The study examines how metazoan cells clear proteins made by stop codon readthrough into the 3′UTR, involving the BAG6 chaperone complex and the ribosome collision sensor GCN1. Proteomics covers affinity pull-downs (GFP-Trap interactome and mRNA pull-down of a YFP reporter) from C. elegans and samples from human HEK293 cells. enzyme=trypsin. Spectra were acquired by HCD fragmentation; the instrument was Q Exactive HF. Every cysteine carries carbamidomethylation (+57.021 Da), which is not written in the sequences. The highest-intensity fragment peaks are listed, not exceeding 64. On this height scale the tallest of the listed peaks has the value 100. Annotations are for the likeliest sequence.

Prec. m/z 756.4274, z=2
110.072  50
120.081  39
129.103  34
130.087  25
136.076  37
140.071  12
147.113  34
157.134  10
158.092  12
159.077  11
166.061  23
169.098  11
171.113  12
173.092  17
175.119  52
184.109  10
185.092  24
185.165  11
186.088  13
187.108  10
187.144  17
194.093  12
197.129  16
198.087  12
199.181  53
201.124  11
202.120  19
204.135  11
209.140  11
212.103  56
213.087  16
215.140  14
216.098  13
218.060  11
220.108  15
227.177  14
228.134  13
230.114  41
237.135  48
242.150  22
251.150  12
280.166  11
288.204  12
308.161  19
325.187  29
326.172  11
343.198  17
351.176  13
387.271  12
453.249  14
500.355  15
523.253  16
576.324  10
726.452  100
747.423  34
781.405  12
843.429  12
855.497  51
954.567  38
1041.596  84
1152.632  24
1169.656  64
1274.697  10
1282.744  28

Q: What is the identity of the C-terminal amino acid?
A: Residue: arginine (R).

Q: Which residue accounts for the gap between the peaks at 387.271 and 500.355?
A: A residue mass of 113.084, that of leucine or isoleucine (L/I), matches the observed gap of 113.084.

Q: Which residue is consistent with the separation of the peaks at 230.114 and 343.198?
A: The spacing of 113.084 matches leucine or isoleucine (L/I), whose residue mass is 113.084.

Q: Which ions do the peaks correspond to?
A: y1 at 175.119; y2 at 288.204; y3 at 387.271; y4 at 500.355; y6 at 726.452; y7 at 855.497; y8 at 954.567; y9 at 1041.596; y10 at 1169.656; y11 at 1282.744; b2 at 230.114; b3 at 343.198; y1-NH3 at 158.092; y10-NH3 at 1152.632; y10-H2O^2 at 576.324; b2-H2O at 212.103; b2-NH3 at 213.087; b3-H2O at 325.187; b3-NH3 at 326.172; b4-H2O at 453.249; a2 at 202.120; p-H2O^2 at 747.423; int. SV-H2O at 169.098; int. SV at 187.108; int. TI-CO at 187.144; int. TI-H2O at 197.129; int. QS-H2O at 198.087; int. TI at 215.140; int. QS at 216.098; int. IQ at 242.150

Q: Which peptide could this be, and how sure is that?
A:
1) QTIQSVEPEIVLR (prob. 99%)

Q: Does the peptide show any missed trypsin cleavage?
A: The peptide contains none.